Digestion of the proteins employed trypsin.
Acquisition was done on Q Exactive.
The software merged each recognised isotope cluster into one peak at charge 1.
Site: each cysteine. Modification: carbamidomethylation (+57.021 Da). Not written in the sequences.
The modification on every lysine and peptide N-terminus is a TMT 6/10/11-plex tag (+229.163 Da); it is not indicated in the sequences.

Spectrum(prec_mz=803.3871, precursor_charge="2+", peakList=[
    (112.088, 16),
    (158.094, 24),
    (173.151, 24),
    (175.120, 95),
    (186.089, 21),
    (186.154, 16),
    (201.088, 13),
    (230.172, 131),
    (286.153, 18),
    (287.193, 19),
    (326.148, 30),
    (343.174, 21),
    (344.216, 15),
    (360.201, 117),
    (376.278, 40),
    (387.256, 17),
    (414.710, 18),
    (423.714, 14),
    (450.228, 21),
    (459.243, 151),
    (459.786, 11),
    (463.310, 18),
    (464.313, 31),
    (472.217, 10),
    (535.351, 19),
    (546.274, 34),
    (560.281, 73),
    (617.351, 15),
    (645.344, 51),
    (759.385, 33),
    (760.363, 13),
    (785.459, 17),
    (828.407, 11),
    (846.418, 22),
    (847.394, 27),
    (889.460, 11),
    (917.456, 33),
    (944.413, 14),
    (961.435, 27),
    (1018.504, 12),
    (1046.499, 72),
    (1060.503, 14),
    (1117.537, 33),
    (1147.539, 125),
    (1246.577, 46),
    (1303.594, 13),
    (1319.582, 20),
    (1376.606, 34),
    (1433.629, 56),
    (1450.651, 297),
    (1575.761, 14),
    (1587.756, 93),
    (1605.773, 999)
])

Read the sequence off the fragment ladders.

For precursor m/z 803.3871 and charge 2+: neutral mass 1604.760 Da.

Start at 19.018 (water plus a proton) and follow the y series from the C-terminus:
y1 175.120: +156.102 = R
y3 360.201: +185.081 = a mass that would fit A + N, or G + Q
y5 560.281: +200.080 = a mass that would fit A + E
y7 760.363: +200.082 = a mass that would fit A + E
y8 847.394: +87.031 = S
y9 961.435: +114.041 = N
y10 1060.503: +99.068 = V
y11 1147.539: +87.036 = S
y13 1319.582: +172.043 = a mass that would fit D + G
Final y -> MH+: 286.18 = G with the terminal +229.16

b series, read from the N-terminus, beginning at a proton (1.007):
b1 287.193: +286.186 = G with the terminal +229.16
b2 344.216: +57.023 = G
b3 459.243: +115.027 = D
b4 546.274: +87.031 = S
b5 645.344: +99.070 = V
b6 759.385: +114.041 = N
b7 846.418: +87.033 = S
b8 917.456: +71.038 = A
b9 1046.499: +129.043 = E
b10 1117.537: +71.038 = A
b11 1246.577: +129.040 = E
b12 1303.594: +57.017 = G
Between the last b ion and the whole peptide (MH+ - H2O): 284.16 = a mass that would fit Q + R

Across the two ladders, b 1303.594 to the complement of y 175.120: 128.06 = Q

GGDSVNSAEAEGQR is the matched peptide, and its calculated mass is 1604.759 Da.

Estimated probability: 99%
Peak annotations: 112.088 [immonium R-NH3], 158.094 [y_1-NH3], 175.120 [y_1], 230.172 [whole tag], 286.153 [y_2-NH3], 287.193 [b_1], 343.174 [y_3-NH3], 344.216 [b_2], 360.201 [y_3], 459.243 [b_3], 472.217 [y_4-NH3], 546.274 [b_4], 560.281 [y_5], 617.351 [a_5], 645.344 [b_5], 759.385 [b_6], 760.363 [y_7], 828.407 [b_7-H2O], 846.418 [b_7], 847.394 [y_8], 889.460 [a_8], 917.456 [b_8], 944.413 [y_9-NH3], 961.435 [y_9], 1018.504 [a_9], 1046.499 [b_9], 1060.503 [y_10], 1117.537 [b_10], 1147.539 [y_11], 1246.577 [b_11], 1303.594 [b_12], 1319.582 [y_13], 1605.773 [prec]